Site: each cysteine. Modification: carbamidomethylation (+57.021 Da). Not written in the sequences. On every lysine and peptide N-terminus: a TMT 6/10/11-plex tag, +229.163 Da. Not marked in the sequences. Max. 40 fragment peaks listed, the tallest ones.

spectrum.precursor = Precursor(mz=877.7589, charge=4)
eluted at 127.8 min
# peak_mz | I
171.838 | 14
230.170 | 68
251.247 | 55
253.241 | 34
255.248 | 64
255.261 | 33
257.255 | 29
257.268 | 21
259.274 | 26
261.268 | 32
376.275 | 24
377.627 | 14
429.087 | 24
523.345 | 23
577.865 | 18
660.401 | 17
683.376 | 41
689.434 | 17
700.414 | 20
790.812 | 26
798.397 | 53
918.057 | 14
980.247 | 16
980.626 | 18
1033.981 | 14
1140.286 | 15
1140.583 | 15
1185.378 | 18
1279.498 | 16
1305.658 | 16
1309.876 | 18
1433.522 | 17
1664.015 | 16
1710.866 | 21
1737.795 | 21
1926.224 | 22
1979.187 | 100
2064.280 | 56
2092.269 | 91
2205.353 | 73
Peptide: LQTQPKPKPGESLLYAGTIDCFK, 0.90
Modified residues: only the fixed ones; Formula: C149[13C]16H267N33[15N]4O43S; Calculated mass: 3506.9982 Da; Intensity explained: 49%; Cleavages seen: 10 of 22; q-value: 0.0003; Measured neutral mass: 3507.006 Da
Peak labels:
ion	m/z
cleaved tag	230.170
y1	376.275
y2	523.345
b6 2+	577.865
b12 3+	660.401
y3	683.376
b4	700.414
y4	798.397
y8	1140.583
b12	1979.187
a13	2064.280
b13	2092.269
b14	2205.353

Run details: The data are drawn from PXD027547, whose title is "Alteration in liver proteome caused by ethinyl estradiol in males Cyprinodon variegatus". Organism: Cyprinodon variegatus. The sample: run type: fraction series; material: liver; sex: male; TMT mix: 5 ethinyl estradiol 100 ng/L pools and 5 solvent control (DMSO) pools; time: 7 days exposure. The proteins had been digested by trypsin. Measured on LTQ Orbitrap Elite.